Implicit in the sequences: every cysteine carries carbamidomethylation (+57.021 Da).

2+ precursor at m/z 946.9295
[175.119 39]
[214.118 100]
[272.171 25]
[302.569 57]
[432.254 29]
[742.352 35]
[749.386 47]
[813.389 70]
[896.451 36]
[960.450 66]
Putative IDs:
- VNLDTDM[+15.9949]QFAYM[+15.9949]SGIR	high
Elemental formula: C80H125N21O28S2 | Backbone bonds with an ion: 6 of 15 | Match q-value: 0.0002 | Organism: Aspergillus brasiliensis | Residues the ladder does not order: V1-N2, L3-Q8, Y11-M12, S13-I15
Fragment assignments:
y_1: 175.119
b_2: 214.118
y_4: 432.254
y_6: 742.352
y_7-64: 749.386
y_7: 813.389
y_8: 960.450

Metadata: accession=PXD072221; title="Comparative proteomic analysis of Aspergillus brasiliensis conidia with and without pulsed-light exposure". In terms of species, the sample is from Aspergillus brasiliensis CBS 101740. Sample conditions: strain: CBS 101740; material: conidia; treatment: pulsed light; dose: 1.24 J/cm2. The sample was digested using trypsin. Instrument: Q Exactive HF.